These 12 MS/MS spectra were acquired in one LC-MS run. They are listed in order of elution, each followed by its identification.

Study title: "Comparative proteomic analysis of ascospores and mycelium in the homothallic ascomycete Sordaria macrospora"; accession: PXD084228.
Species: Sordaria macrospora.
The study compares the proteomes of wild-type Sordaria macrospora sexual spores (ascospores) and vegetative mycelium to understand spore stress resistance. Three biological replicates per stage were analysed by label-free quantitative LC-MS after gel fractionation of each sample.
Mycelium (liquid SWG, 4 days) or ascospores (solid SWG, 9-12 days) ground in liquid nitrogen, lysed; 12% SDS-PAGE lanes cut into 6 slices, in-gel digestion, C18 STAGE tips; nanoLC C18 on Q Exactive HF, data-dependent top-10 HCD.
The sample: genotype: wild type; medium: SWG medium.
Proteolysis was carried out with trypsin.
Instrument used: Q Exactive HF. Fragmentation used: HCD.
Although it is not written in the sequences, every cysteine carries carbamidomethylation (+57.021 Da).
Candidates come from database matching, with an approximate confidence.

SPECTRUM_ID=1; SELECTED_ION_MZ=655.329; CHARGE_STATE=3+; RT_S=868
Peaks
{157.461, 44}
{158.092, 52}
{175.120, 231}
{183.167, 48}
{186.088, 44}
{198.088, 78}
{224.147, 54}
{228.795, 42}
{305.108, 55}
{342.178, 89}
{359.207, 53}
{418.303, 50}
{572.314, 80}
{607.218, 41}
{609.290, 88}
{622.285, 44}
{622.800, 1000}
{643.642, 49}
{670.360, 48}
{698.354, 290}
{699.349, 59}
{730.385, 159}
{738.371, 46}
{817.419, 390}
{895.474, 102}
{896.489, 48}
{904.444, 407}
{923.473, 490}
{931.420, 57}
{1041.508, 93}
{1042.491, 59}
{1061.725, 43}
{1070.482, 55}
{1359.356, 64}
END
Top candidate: NASRPTAPQHSSSAGGVPSR, 90%
Calculated monoisotopic mass: 1962.9620 Da; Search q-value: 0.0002; From protein: LsmAD domain-containing protein (SMACR_04147, A0A8S8ZR90)
Assigned peaks: a2 = 158.09 | y1 = 175.12 | b2 = 186.09 | y3-NH3 = 342.18 | y3 = 359.21 | y6 = 572.31 | b12-NH3++ = 609.29 | b7 = 698.35 | y8 = 730.39 | y9 = 817.42 | a9 = 895.47 | y10 = 904.44 | b9 = 923.47 | y11 = 1041.51

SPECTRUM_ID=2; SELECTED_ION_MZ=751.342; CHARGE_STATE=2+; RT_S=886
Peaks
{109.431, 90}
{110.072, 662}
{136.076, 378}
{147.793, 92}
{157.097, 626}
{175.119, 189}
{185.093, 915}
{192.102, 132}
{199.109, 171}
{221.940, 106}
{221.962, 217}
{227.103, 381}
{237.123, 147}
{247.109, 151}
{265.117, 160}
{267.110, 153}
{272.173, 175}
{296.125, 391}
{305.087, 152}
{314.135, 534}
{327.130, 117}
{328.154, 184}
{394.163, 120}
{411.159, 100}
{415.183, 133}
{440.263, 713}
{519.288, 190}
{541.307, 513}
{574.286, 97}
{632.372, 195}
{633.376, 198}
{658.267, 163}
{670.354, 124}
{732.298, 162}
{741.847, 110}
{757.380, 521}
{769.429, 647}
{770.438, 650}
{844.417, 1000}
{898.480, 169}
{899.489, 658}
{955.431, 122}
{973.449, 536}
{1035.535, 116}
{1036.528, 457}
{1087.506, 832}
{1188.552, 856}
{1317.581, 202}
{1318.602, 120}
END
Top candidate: SPETNESSETPAPR, 99%
Calculated monoisotopic mass: 1500.6692 Da; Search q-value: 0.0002; From protein: Uncharacterized protein (SMACR_03236, A0A8S9A1E8)
Assigned peaks: a2 = 157.10 | y1 = 175.12 | b2 = 185.09 | internal-TP = 199.11 | internal-PE = 227.10 | y2 = 272.17 | b3-H2O = 296.13 | b3 = 314.14 | b4 = 415.18 | y4 = 440.26 | y5 = 541.31 | b6 = 658.27 | y6 = 670.35 | y7 = 757.38 | y8 = 844.42 | y9 = 973.45 | y10 = 1087.51 | y11 = 1188.55 | y12 = 1317.58
Likely also present: YTEAHEHLTAATR [z=2] - b2 = 265.12 | b3 = 394.16 | y5 = 519.29 | y6 = 632.37 | y7 = 769.43 | y8 = 898.48 | y9 = 1035.54

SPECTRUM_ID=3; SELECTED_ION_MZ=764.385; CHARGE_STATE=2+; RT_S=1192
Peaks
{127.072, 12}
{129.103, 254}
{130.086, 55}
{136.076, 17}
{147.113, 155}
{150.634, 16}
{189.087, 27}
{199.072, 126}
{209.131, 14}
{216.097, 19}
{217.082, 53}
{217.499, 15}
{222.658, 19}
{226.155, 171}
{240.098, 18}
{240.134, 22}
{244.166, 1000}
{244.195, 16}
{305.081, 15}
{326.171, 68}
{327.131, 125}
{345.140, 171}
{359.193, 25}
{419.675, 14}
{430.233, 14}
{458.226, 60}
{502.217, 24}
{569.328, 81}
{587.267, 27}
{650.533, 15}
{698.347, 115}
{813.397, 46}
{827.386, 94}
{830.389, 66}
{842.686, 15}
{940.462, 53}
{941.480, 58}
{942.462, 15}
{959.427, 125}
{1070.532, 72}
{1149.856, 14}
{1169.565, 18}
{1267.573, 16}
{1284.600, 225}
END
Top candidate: DTQIEKDEPLDPK, 99%
Calculated monoisotopic mass: 1526.7464 Da; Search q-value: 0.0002; From protein: Phosphopantothenate-cysteine ligase (SMACR_05243, A0A8S8ZTD0)
Assigned peaks: y1-H2O = 129.10 | y1-NH3 = 130.09 | y1 = 147.11 | a2 = 189.09 | b2-H2O = 199.07 | b2 = 217.08 | y2-H2O = 226.16 | y2 = 244.17 | internal-PLD = 326.17 | b3-H2O = 327.13 | b3 = 345.14 | y3 = 359.19 | a4 = 430.23 | b4 = 458.23 | internal-EKDE = 502.22 | y5 = 569.33 | b5 = 587.27 | b6-NH3 = 698.35 | y7 = 813.40 | b7 = 830.39 | y8 = 941.48 | b8 = 959.43 | y9 = 1070.53 | b10 = 1169.57 | b11-NH3 = 1267.57 | b11 = 1284.60

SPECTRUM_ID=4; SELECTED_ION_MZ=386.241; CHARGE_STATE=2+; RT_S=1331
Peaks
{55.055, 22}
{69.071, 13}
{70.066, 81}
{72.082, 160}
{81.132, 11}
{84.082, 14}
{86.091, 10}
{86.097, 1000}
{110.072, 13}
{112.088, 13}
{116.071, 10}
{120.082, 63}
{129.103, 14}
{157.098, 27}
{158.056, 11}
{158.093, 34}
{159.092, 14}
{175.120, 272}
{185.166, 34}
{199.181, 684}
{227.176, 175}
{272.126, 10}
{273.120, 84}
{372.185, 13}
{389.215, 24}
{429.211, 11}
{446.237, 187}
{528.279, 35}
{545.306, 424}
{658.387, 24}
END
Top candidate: LIVGVDR, 99%
Calculated monoisotopic mass: 770.4650 Da; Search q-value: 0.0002; From protein: Trehalose-6-phosphate synthase (SMACR_06043, A0A8S8ZHB7)
Assigned peaks: Imm-V = 72.08 | Imm-L/I = 86.10 | Imm-R-NH3 = 112.09 | internal-VG-CO = 129.10 | internal-VG = 157.10 | y1-NH3 = 158.09 | y1 = 175.12 | a2 = 199.18 | b2 = 227.18 | internal-GVD = 272.13 | y2-NH3 = 273.12 | y3-NH3 = 372.19 | y3 = 389.22 | y4-NH3 = 429.21 | y4 = 446.24 | y5-NH3 = 528.28 | y5 = 545.31 | y6 = 658.39

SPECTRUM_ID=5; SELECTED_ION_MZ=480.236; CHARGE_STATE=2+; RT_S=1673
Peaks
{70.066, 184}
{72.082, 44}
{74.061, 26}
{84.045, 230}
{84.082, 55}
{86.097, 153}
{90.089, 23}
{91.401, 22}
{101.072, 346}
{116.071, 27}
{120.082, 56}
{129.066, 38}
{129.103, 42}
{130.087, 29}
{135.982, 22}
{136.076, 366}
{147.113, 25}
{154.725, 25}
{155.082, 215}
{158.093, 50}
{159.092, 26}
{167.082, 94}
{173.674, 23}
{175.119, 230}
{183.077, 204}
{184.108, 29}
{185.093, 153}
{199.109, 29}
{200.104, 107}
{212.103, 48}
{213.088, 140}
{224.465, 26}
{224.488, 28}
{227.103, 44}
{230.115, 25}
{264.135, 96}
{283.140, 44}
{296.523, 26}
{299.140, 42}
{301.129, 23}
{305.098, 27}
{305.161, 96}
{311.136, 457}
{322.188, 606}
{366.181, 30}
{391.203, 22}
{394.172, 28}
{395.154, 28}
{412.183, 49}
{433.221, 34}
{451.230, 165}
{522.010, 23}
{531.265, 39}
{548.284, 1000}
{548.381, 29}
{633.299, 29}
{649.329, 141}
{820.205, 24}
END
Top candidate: [Gln->pyro-Glu]-QAQTPEFR, 99%
Calculated monoisotopic mass: 958.4508 Da; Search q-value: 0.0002; From protein: Serine hydroxymethyltransferase (SMACR_07643, A0A8S8ZYD5)
Assigned peaks: Imm-P = 70.07 | Imm-T = 74.06 | a1 = 84.05 | Imm-Q = 101.07 | Imm-F = 120.08 | a2 = 155.08 | y1-NH3 = 158.09 | y1 = 175.12 | b2 = 183.08 | internal-TP = 199.11 | internal-AQ = 200.10 | internal-QT-H2O = 212.10 | internal-PE = 227.10 | internal-QT = 230.12 | a3 = 283.14 | y2-NH3 = 305.16 | b3 = 311.14 | y2 = 322.19 | b4-H2O = 394.17 | b4-NH3 = 395.15 | b4 = 412.18 | y3-H2O = 433.22 | y3 = 451.23 | y4 = 548.28 | y5 = 649.33

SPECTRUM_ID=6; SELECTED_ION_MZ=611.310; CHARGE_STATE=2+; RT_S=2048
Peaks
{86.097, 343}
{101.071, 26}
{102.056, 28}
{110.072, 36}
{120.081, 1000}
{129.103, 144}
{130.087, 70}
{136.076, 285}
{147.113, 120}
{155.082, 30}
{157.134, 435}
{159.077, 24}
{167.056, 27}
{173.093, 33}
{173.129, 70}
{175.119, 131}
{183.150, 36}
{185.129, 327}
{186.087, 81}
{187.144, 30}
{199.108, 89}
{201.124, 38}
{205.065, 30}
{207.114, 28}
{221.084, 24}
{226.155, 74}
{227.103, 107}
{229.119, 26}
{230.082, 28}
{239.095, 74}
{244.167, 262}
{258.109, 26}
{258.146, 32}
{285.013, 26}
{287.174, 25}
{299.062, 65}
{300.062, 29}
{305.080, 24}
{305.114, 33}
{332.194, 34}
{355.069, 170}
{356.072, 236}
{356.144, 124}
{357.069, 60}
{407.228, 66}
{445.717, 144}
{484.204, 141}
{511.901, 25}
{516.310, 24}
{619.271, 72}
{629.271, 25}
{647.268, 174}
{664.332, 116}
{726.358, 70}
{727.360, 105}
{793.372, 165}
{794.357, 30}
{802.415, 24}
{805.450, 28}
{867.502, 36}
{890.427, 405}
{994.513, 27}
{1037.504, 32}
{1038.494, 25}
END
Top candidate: ALFPEEQYPK, 99%
Calculated monoisotopic mass: 1220.6077 Da; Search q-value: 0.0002; From protein: FAD-binding domain-containing protein (SMACR_08433, A0A8S8ZC57)
Assigned peaks: Imm-L/I = 86.10 | Imm-Q = 101.07 | Imm-E = 102.06 | Imm-F = 120.08 | y1-H2O = 129.10 | y1-NH3 = 130.09 | Imm-Y = 136.08 | y1 = 147.11 | a2 = 157.13 | b2 = 185.13 | internal-PE-CO = 199.11 | y2-H2O = 226.16 | internal-PE = 227.10 | y2 = 244.17 | internal-EQ = 258.11 | b3 = 332.19 | internal-PEE = 356.14 | y3 = 407.23 | y7++ = 445.72 | internal-PEEQ = 484.20 | internal-PEEQY = 647.27 | y5 = 664.33 | y6 = 793.37 | y7 = 890.43 | y8 = 1037.50

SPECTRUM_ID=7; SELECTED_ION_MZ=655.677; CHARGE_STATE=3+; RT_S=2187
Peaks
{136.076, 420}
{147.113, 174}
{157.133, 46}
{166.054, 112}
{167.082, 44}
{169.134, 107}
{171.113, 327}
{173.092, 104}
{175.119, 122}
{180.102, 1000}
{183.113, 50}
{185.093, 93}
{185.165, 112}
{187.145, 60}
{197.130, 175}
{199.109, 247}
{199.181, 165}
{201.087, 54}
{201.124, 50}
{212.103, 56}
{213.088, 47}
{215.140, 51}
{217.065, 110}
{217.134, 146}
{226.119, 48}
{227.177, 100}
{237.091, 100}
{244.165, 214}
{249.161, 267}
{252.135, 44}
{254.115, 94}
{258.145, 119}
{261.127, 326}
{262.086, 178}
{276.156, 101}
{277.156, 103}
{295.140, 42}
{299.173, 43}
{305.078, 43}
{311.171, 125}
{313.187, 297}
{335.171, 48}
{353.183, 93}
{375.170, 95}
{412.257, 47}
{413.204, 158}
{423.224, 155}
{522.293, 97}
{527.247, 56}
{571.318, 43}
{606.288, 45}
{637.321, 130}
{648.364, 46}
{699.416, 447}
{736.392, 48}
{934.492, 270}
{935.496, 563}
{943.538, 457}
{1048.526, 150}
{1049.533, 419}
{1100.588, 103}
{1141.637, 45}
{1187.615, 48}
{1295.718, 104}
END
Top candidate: [Acetyl]-ASPTPSSPGPTPFPTRPTK, 90%
Calculated monoisotopic mass: 1964.0003 Da; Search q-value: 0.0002; From protein: FAD-dependent oxidoreductase 2 FAD-binding domain-containing protein (SMACR_03624, A0A8S8ZZ36)
Assigned peaks: y1 = 147.11 | a2 = 173.09 | b2 = 201.09 | y10++ = 571.32 | y12++ = 648.36 | y6 = 699.42 | y8 = 943.54 | y10 = 1141.64 | y12 = 1295.72
Likely also present: IM[Oxidation]NPTVDVFEK [z=2] - b2 = 261.13 | y2 = 276.16 | b3 = 375.17 | y3 = 423.22 | y4 = 522.29 | y5 = 637.32 | y6 = 736.39 | y8 = 934.49 | y9 = 1048.53

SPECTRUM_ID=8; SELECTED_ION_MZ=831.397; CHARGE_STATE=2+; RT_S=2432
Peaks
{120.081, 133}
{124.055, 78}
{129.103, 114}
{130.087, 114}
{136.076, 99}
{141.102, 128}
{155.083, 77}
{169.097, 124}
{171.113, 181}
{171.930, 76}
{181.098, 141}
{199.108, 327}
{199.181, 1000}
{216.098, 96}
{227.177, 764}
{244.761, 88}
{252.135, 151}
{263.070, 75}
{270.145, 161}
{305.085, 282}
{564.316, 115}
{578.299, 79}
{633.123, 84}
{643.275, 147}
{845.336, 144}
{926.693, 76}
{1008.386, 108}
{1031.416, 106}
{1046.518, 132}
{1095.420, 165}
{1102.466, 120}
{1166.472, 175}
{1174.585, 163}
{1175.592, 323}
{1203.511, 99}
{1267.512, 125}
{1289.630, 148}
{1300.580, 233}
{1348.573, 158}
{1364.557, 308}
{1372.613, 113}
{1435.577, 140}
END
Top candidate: LIAPTASYSDSDM[Oxidation]FK, 99%
Calculated monoisotopic mass: 1660.7654 Da; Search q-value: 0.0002; From protein: aromatic-amino-acid transaminase (SMACR_04612, A0A8S9A1H6)
Assigned peaks: Imm-F = 120.08 | y1-H2O = 129.10 | y1-NH3 = 130.09 | Imm-Y = 136.08 | internal-AP-CO = 141.10 | internal-AP = 169.10 | internal-PT-CO = 171.11 | internal-PT-H2O = 181.10 | internal-PT = 199.11 | a2 = 199.18 | b2 = 227.18 | internal-APT-H2O = 252.14 | internal-DM[Oxidation] = 263.07 | internal-APT = 270.15 | y5 = 643.28 | y7 = 845.34 | y8 = 1008.39 | y9 = 1095.42 | y10-CH4SO = 1102.47 | y10 = 1166.47 | y11-CH4SO = 1203.51 | y11 = 1267.51 | y12 = 1364.56 | y13 = 1435.58

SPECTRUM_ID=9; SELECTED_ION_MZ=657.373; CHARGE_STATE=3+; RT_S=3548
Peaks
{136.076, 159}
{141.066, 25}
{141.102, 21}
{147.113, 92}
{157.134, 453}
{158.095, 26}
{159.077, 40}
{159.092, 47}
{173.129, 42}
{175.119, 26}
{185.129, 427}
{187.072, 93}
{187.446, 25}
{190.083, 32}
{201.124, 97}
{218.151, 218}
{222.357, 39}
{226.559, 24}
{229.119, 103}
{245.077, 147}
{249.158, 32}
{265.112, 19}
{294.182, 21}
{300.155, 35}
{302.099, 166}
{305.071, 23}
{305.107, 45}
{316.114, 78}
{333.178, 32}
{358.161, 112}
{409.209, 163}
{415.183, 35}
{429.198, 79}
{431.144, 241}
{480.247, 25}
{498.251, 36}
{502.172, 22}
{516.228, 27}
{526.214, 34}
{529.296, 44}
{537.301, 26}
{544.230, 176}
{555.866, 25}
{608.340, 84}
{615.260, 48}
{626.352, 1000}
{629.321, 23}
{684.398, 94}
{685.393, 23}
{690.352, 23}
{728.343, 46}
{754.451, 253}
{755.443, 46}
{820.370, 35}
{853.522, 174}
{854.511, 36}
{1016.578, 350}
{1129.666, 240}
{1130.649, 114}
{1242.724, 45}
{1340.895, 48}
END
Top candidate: IAIDADEILYVKPPVDAK, 99%
Calculated monoisotopic mass: 1969.0772 Da; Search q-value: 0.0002; From protein: tRNA-binding domain-containing protein (SMACR_01042, A0A8S8ZTN3)
Assigned peaks: Imm-Y = 136.08 | y1 = 147.11 | a2 = 157.13 | internal-DA-CO = 159.08 | b2 = 185.13 | internal-DA = 187.07 | y2-NH3 = 201.12 | y2 = 218.15 | internal-ID = 229.12 | internal-DE = 245.08 | internal-PPV = 294.18 | internal-AID = 300.16 | internal-DAD = 302.10 | internal-ADE = 316.11 | y3 = 333.18 | internal-DEI = 358.16 | internal-PPVD = 409.21 | internal-IDAD = 415.18 | internal-ADEI = 429.20 | internal-DADE = 431.14 | internal-PPVDA = 480.25 | y5 = 529.30 | y6-H2O = 608.34 | y6 = 626.35 | b7 = 728.34 | y7 = 754.45 | y8 = 853.52 | y9 = 1016.58 | y10 = 1129.67

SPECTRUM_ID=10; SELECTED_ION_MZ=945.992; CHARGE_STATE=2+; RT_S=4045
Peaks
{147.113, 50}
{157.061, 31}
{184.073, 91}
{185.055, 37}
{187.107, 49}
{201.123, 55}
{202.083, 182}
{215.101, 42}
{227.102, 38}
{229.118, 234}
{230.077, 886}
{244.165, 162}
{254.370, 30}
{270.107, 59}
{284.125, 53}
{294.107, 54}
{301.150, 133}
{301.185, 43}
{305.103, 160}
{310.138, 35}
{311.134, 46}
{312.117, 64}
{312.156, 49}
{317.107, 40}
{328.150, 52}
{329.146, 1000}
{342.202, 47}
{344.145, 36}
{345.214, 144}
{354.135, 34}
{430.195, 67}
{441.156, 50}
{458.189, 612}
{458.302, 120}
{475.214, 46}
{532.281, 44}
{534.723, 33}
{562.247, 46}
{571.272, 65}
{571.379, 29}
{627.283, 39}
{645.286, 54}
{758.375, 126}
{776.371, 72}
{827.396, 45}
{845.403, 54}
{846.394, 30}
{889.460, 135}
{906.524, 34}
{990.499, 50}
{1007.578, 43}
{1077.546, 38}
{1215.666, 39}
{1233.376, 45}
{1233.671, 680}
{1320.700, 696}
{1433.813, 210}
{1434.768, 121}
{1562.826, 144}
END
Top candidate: NDVEISPETFSTIITPK, 99%
Calculated monoisotopic mass: 1889.9622 Da; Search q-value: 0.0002; From protein: MGS-like domain-containing protein (SMACR_05730, A0A8S8ZBR0)
Assigned peaks: y1 = 147.11 | internal-DV-CO = 187.11 | internal-IS = 201.12 | a2 = 202.08 | internal-DV = 215.10 | internal-PE = 227.10 | internal-VE = 229.12 | b2 = 230.08 | y2 = 244.17 | a3 = 301.15 | internal-PET-H2O = 310.14 | b3-H2O = 311.13 | b3-NH3 = 312.12 | internal-PET = 328.15 | b3 = 329.15 | internal-VEI = 342.20 | internal-DVE = 344.15 | y3 = 345.21 | a4 = 430.20 | b4-NH3 = 441.16 | b4 = 458.19 | y4 = 458.30 | b5 = 571.27 | y5 = 571.38 | y8 = 906.52 | y9 = 1007.58 | y11-H2O = 1215.67 | y11 = 1233.67 | y12 = 1320.70 | y14 = 1562.83

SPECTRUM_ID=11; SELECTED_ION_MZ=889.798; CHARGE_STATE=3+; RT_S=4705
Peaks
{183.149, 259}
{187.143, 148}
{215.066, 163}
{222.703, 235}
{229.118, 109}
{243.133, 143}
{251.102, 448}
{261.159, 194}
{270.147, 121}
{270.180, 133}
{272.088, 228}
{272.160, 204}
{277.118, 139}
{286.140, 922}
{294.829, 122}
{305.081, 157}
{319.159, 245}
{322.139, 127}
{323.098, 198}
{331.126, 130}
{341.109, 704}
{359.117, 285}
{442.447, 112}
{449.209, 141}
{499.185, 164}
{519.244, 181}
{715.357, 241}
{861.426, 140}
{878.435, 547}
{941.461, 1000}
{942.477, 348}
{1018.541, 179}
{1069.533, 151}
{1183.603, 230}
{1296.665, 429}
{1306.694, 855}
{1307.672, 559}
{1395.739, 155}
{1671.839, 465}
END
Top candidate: GLDYYTGLIFEVINKPEPVAEGDK, 90%
Calculated monoisotopic mass: 2666.3479 Da; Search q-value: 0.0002; From protein: Histidine--tRNA ligase, mitochondrial (SMACR_05873, A0A8S8ZJA7)
Assigned peaks: internal-TGL = 272.16 | b3 = 286.14 | y3 = 319.16 | internal-YTG = 322.14 | b4 = 449.21 | y5 = 519.24 | y7 = 715.36 | y9 = 941.46 | y10 = 1069.53 | y11 = 1183.60 | y12 = 1296.67 | y13 = 1395.74 | y15 = 1671.84

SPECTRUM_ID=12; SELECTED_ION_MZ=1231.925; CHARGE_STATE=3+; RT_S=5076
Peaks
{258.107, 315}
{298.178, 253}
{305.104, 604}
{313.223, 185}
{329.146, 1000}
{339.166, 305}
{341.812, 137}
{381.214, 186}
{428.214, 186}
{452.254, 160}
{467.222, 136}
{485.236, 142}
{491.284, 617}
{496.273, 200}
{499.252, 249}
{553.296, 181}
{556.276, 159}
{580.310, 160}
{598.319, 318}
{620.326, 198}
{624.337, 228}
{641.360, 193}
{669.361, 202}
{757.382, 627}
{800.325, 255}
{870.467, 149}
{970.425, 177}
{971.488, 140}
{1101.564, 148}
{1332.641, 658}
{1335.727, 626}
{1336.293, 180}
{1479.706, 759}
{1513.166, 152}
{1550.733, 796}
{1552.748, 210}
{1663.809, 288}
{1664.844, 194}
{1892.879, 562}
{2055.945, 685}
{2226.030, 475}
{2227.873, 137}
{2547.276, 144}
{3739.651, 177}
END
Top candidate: GIAEQVAPVTDEEEGLYNDIAFTMETLHESLGSK, 90%
Calculated monoisotopic mass: 3692.7404 Da; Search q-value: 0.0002; From protein: Peptidase M20 dimerisation domain-containing protein (SMACR_06937, A0A8S8ZS56)
Assigned peaks: internal-EQ = 258.11 | internal-PVT = 298.18 | internal-AEQ = 329.15 | internal-AEQV = 428.21 | internal-LHES = 467.22 | y5 = 491.28 | b5 = 499.25 | b6-H2O = 580.31 | b6 = 598.32 | y6 = 620.33 | a7 = 641.36 | b7 = 669.36 | y7 = 757.38 | y8 = 870.47 | y12 = 1332.64 | y13 = 1479.71 | y14 = 1550.73 | y15 = 1663.81 | y17 = 1892.88 | y18 = 2055.95